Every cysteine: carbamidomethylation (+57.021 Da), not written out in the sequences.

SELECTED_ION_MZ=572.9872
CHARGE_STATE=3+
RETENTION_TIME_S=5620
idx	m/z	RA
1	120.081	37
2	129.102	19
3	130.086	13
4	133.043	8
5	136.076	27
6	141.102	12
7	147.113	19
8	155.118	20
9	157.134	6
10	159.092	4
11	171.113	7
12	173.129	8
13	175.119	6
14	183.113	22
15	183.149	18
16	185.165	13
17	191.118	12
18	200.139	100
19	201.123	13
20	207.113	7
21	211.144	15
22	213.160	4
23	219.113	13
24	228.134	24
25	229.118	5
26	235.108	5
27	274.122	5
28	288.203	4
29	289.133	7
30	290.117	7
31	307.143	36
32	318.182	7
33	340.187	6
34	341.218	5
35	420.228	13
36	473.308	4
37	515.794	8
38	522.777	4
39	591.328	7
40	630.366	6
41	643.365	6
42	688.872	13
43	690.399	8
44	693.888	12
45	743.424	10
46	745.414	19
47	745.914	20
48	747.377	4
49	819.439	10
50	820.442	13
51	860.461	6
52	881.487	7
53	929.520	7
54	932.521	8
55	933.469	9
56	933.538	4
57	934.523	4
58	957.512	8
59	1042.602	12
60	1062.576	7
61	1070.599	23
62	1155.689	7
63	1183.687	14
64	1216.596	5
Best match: NILGGTVFREPILCK
Probability: 0.50
Also possible: NILGGTVFREPIICK, probability 0.50
Mass alone cannot separate the I and L versions.
Peak identities for the leading candidate: a2 200.139; immonium F 120.081; y2 307.143; b2 228.134; y13++ 13C 745.914; y1-H2O 129.102; y13++ 745.414; y1 147.113; y12++ 688.872; y3 420.228; y1-NH3 130.086; immonium C(cam) 133.043; y8 1062.576; y2-H2O 289.133; y2-NH3 290.117; internal EPI 340.187; y5 630.366; b3 341.218

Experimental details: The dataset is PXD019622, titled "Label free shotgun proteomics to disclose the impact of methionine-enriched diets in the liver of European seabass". Sample organism: Dicentrarchus labrax. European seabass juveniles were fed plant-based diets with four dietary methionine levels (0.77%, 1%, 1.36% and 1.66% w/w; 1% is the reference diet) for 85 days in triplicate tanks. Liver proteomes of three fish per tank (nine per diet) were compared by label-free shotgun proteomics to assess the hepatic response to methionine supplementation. Recorded for this sample: material: liver; time: 85 days of feeding. The peptides result from digestion with trypsin. The experiment used Q Exactive as its mass spectrometer.